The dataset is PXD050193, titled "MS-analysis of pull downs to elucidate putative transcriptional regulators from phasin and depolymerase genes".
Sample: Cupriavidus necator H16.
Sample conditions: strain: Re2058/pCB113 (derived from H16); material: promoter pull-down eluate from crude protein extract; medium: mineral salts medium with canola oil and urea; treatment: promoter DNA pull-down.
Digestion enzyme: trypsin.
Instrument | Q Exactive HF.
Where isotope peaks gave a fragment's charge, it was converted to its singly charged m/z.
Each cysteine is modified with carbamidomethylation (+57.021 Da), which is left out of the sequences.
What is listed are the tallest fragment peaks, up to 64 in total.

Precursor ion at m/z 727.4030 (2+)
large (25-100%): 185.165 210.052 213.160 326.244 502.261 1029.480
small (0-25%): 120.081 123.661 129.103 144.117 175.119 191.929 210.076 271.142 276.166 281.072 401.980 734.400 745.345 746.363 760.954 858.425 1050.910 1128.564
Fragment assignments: y1 +R 175.119, y2 +T 276.166, y4 +PE 502.261, y7 +GAD 745.345, y8 +L 858.425, y11 +VGN 1128.564, b2 +VI 213.160, b3 +L 326.244, a2 185.165, VGN internal 271.142
First choice: VILVGNLGADPETR
Probability correct: 99%
Close rivals: none
PTMs: none
Molecular formula: C63H108N18O21
Precursor error: -1.5 ppm
Share of listed intensity explained: 72%